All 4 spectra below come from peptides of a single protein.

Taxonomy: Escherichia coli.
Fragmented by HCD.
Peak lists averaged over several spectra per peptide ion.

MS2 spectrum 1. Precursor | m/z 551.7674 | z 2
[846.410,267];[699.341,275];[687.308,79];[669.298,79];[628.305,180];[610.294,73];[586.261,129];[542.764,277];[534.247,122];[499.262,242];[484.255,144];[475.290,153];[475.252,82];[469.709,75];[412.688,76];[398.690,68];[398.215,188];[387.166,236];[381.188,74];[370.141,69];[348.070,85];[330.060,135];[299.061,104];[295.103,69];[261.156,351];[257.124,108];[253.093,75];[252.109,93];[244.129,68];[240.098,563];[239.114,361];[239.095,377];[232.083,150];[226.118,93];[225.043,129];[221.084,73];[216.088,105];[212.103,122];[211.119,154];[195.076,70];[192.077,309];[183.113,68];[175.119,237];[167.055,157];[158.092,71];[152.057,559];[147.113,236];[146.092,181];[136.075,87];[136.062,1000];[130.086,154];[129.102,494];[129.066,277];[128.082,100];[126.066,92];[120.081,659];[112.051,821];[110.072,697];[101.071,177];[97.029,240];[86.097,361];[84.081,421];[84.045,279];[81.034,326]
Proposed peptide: QQFAETHNK, confident
Peak assignments:
| m/z | ion |
|---|---|
| 84.045 | immonium E-H2O |
| 84.081 | immonium K-NH3 |
| 101.071 | a1 |
| 110.072 | immonium H |
| 120.081 | immonium F |
| 129.102 | y1-H2O |
| 130.086 | y1-NH3 |
| 147.113 | y1 |
| 239.114 | b2-H2O |
| 240.098 | b2-NH3 |
| 244.129 | y2-NH3 |
| 257.124 | b2 |
| 261.156 | y2 |
| 381.188 | y3-NH3 |
| 387.166 | b3-NH3 |
| 398.215 | y3 |
| 412.688 | b7-H2O²⁺ |
| 469.709 | b8-H2O²⁺ |
| 499.262 | y4 |
| 542.764 | precursor-H2O²⁺ |
| 586.261 | b5-H2O |
| 610.294 | y5-H2O |
| 628.305 | y5 |
| 687.308 | b6-H2O |
| 699.341 | y6 |
| 846.410 | y7 |

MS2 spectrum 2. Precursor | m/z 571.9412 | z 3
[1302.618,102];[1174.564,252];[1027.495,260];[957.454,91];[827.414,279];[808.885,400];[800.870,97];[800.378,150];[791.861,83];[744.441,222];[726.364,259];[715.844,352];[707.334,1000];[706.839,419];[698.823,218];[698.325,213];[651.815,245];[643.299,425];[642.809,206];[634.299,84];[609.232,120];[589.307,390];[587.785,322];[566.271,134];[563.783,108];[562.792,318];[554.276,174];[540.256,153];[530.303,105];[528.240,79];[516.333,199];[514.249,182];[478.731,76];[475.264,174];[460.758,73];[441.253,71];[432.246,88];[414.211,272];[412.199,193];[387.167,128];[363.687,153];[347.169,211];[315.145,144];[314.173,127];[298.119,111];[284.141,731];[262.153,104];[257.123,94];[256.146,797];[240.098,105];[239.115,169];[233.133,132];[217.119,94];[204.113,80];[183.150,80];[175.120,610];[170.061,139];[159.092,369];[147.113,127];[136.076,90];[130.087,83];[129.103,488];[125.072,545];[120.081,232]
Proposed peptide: PWQQFAETHNKGDR, confident
Peak assignments:
| m/z | ion |
|---|---|
| 120.081 | immonium F |
| 159.092 | immonium W |
| 175.120 | y1 |
| 239.115 | int. TH |
| 256.146 | a2 |
| 257.123 | int. QQ |
| 284.141 | b2 |
| 315.145 | int. WQ |
| 347.169 | y3 |
| 363.687 | y6²⁺ |
| 412.199 | b3 |
| 414.211 | y7²⁺ |
| 475.264 | y4 |
| 478.731 | y8²⁺ |
| 514.249 | y9²⁺ |
| 540.256 | b4 |
| 566.271 | precursor-NH3³⁺ |
| 587.785 | y10²⁺ |
| 589.307 | y5 |
| 642.809 | y11-H2O²⁺ |
| 643.299 | y11-NH3²⁺ |
| 651.815 | y11²⁺ |
| 706.839 | y12-H2O²⁺ |
| 707.334 | y12-NH3²⁺ |
| 715.844 | y12²⁺ |
| 726.364 | y6 |
| 800.378 | y13-NH3²⁺ |
| 800.870 | y13-NH3²⁺+i |
| 808.885 | y13²⁺ |
| 827.414 | y7 |
| 1027.495 | y9 |
| 1174.564 | y10 |
| 1302.618 | y11 |

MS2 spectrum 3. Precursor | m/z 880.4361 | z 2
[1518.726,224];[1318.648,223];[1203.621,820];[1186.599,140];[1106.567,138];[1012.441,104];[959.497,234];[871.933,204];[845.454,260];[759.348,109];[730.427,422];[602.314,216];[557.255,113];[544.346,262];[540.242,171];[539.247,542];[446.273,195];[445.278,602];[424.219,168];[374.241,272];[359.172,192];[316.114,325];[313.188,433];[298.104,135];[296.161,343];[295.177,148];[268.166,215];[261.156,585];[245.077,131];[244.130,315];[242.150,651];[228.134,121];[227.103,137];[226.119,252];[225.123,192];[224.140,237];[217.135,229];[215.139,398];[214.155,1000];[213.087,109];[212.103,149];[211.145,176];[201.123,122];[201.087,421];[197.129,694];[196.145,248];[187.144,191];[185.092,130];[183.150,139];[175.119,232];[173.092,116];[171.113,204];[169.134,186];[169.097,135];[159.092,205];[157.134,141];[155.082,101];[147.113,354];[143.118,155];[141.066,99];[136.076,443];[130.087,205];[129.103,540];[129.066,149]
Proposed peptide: QLAEDPFNN[Deamidated]WVALNK, confident
Peak assignments:
| m/z | ion |
|---|---|
| 129.103 | y1-H2O |
| 130.087 | y1-NH3 |
| 143.118 | int. VA-CO |
| 147.113 | y1 |
| 159.092 | immonium W |
| 171.113 | int. VA |
| 173.092 | int. AE-CO |
| 185.092 | int. DP-CO |
| 201.087 | int. AE |
| 213.087 | int. DP |
| 214.155 | a2 |
| 224.140 | b2-H2O |
| 225.123 | b2-NH3 |
| 228.134 | int. LN |
| 242.150 | b2 |
| 244.130 | y2-NH3 |
| 245.077 | int. ED |
| 261.156 | y2 |
| 295.177 | b3-H2O |
| 296.161 | b3-NH3 |
| 298.104 | int. AED-H2O |
| 313.188 | b3 |
| 316.114 | int. AED |
| 359.172 | int. PFN |
| 374.241 | y3 |
| 424.219 | b4-H2O |
| 445.278 | y4 |
| 539.247 | b5-H2O |
| 540.242 | b5-H2O+i |
| 544.346 | y5 |
| 557.255 | b5 |
| 602.314 | y10²⁺ |
| 730.427 | y6 |
| 759.348 | int. PFNN[Deamidated]WV |
| 845.454 | y7 |
| 871.933 | precursor-NH3²⁺ |
| 959.497 | y8 |
| 1012.441 | b9-H2O |
| 1106.567 | y9 |
| 1186.599 | y10-NH3 |
| 1203.621 | y10 |
| 1318.648 | y11 |
| 1518.726 | y13 |

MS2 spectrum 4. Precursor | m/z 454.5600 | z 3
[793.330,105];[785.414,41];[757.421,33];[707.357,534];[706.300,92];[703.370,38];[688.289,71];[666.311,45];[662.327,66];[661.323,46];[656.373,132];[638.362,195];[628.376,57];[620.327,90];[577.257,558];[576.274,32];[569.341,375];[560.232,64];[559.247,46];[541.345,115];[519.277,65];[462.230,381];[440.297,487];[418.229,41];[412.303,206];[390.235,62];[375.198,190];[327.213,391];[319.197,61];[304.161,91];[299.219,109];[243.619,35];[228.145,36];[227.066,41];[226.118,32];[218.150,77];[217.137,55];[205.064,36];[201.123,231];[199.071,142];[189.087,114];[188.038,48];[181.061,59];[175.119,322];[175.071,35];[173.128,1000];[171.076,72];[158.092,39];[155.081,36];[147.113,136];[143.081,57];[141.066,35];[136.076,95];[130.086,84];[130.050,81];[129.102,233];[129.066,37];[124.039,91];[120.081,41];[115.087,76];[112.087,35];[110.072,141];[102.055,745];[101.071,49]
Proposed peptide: RAVIESEN[Deamidated]SAER, confident
Peak assignments:
| m/z | ion |
|---|---|
| 102.055 | immonium E |
| 112.087 | immonium R-NH3 |
| 158.092 | y1-NH3 |
| 175.119 | y1 |
| 228.145 | b2 |
| 299.219 | a3 |
| 304.161 | y2 |
| 327.213 | b3 |
| 375.198 | y3 |
| 412.303 | a4 |
| 440.297 | b4 |
| 462.230 | y4 |
| 541.345 | a5 |
| 559.247 | y5-H2O |
| 560.232 | y5-NH3 |
| 569.341 | b5 |
| 577.257 | y5 |
| 628.376 | a6 |
| 638.362 | b6-H2O |
| 656.373 | b6 |
| 688.289 | y6-H2O |
| 706.300 | y6 |
| 757.421 | a7 |
| 785.414 | b7 |
| 793.330 | y7 |

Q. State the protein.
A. Small ribosomal subunit protein bS1 (rpsA, P0AG67).

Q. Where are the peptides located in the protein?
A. RAVIESENSAER (171-182), PWQQFAETHNKGDR (353-366), QQFAETHNK (355-363), QLAEDPFNNWVALNK (435-449).

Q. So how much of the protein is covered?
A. Coverage = 41/557 residues = 7%.